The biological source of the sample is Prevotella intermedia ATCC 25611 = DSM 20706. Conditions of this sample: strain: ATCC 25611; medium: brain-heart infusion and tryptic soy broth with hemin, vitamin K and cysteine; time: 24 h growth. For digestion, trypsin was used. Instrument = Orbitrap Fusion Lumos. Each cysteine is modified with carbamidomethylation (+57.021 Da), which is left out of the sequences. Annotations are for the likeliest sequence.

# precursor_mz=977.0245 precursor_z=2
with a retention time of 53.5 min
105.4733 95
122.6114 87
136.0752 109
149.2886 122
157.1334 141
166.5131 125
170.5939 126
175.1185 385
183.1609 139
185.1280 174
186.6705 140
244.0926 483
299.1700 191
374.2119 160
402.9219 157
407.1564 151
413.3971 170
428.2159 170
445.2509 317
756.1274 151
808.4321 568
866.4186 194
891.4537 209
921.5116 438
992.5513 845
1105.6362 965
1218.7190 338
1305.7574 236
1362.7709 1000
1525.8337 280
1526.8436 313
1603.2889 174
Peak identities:
136.0752	immonium Y
157.1334	a2
175.1185	y1
185.1280	b2
244.0926	internal-NE
299.1700	b3
374.2119	y3
407.1564	internal-NEY
428.2159	b4
445.2509	y4
808.4321	y7
921.5116	y8
992.5513	y9
1105.6362	y10
1218.7190	y11
1305.7574	y12
1362.7709	y13
1525.8337	y14
1526.8436	y14+i
Best match: AINEYGSILALSYIAAQR (almost certain)
Modifications: none
Precursor error: -1.2 ppm
Matched intensity: 79%
Backbone bonds with an ion: 13 of 17
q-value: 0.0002
Neutral mass: 1952.034 Da
Cleavage: one end was not made by the enzyme